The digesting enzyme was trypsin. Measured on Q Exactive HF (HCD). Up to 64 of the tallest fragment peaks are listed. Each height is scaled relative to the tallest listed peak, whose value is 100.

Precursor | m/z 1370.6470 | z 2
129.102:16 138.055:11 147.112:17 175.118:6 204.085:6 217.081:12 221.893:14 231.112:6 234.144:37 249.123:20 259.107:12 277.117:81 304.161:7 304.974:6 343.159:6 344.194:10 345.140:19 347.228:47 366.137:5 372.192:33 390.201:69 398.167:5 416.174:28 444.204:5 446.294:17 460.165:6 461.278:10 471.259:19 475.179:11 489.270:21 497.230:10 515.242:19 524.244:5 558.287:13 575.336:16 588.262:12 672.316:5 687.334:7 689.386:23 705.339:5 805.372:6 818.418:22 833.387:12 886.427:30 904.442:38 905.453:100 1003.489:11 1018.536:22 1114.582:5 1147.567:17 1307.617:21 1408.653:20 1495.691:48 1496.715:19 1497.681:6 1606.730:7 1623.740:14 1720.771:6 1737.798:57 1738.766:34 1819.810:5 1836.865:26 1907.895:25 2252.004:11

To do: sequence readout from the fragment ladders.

At charge 2+, a precursor m/z of 1370.6470 gives a neutral mass of 2739.279 Da.

y ions in order from the C-terminus, measured from water plus a proton (19.018):
y1 147.112: +128.094 = K
y2 234.144: +87.032 = S
y3 347.228: +113.084 = L/I
y4 446.294: +99.066 = V
y5 575.336: +129.042 = E
y6 689.386: +114.050 = N
y7 818.418: +129.032 = E
y8 905.453: +87.035 = S
y9 1018.536: +113.083 = L/I
y10 1147.567: +129.031 = E
y11 1307.617: +160.050 = C(+57.02)
y12 1408.653: +101.036 = T
y13 1495.691: +87.038 = S
y14 1623.740: +128.049 = Q
y15 1737.798: +114.058 = N
y16 1836.865: +99.067 = V
y17 1907.895: +71.030 = A
Remaining mass between the last y ion and MH+: 832.39 = an unresolved gap

The b ions, taken from the N-terminus, build up from a proton (1.007):
b2 277.117: +276.110 = a gap consistent with E + F
b3 390.201: +113.084 = L/I
b4 489.270: +99.069 = V
b6 705.339: +216.069 = a gap consistent with D + T, or E + S
b8 904.442: +199.103 = a gap consistent with A + Q

Between the cleavages of b 705.339 and y 1907.895, by the precursor mass: 128.06 = Q

Partial sequence: {276.110}LV{216.069}QAVNQSTC[Carbamidomethyl]ELSENEVLSK. L = Leu or Ile.

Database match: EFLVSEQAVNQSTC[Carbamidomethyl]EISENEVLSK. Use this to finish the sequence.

Gap 276.110 -> EF (276.111)
Gap 216.069 -> SE (216.075)
Whole peptide: calculated 2739.291 Da, measured 2739.279.

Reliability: confident, 99%
Fragment matches:
- 147.112: y1
- 234.144: y2
- 347.228: y3
- 446.294: y4
- 575.336: y5
- 689.386: y6
- 818.418: y7
- 905.453: y8
- 1018.536: y9
- 1147.567: y10
- 1307.617: y11
- 1408.653: y12
- 1495.691: y13
- 1623.740: y14
- 1737.798: y15
- 1836.865: y16
- 1907.895: y17
- 2252.004: y20
- 277.117: b2
- 390.201: b3
- 489.270: b4
- 705.339: b6
- 904.442: b8
- 1003.489: b9
- 129.102: y1-H2O
- 1606.730: y14-NH3
- 1720.771: y15-NH3
- 1819.810: y16-NH3
- 259.107: b2-H2O
- 372.192: b3-H2O
- 471.259: b4-H2O
- 558.287: b5-H2O
- 687.334: b6-H2O
- 886.427: b8-H2O
- 249.123: a2
- 461.278: a4
- 217.081: int. SE
- 343.159: int. NEV
- 345.140: int. SEQ
- 416.174: int. SEQA
- 444.204: int. VSEQ
- 460.165: int. SENE